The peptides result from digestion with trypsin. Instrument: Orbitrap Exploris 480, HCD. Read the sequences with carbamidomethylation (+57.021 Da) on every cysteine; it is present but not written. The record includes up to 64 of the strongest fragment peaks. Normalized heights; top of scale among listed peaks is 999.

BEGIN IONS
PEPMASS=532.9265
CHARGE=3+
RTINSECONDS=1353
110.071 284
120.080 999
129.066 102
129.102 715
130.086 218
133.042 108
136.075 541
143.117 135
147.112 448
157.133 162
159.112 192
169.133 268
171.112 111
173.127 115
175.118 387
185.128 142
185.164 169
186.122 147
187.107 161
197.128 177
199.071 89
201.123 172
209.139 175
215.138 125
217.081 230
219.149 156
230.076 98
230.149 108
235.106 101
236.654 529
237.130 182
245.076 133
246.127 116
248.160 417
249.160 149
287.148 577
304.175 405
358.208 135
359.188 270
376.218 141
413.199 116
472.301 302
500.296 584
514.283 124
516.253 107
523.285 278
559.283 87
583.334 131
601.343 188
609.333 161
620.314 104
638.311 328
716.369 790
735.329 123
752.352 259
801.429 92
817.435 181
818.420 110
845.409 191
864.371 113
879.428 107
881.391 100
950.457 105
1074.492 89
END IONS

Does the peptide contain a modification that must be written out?
None.

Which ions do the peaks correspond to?
120.080 F immonium | 129.102 y1-H2O | 130.086 y1-NH3 | 147.112 y1 | 169.133 internal PV-CO | 173.127 internal VT-CO | 197.128 internal PV | 199.071 internal TD-H2O | 201.123 internal VT | 217.081 internal TD | 230.076 internal ND | 230.149 y2-H2O | 245.076 internal DE | 248.160 y2 | 287.148 b2-NH3 | 304.175 b2 | 358.208 y3-H2O | 359.188 y3-NH3 | 376.218 y3 | 413.199 internal PVTD | 472.301 a4 | 500.296 b4 | 523.285 y4 | 583.334 b5-H2O | 601.343 b5 | 638.311 y5 | 716.369 b6 | 735.329 y6-NH3 | 752.352 y6 | 845.409 b7 | 864.371 y7-NH3 | 881.391 y7

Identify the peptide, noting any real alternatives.
FRPVTDENDFQTK (99%)

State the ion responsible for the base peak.
It is F immonium at m/z 120.080: the immonium ion of phenylalanine.

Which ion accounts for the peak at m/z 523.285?
The peak at m/z 523.285 is assigned to y4, which represents the last 4 residues (FQTK), charge 1+.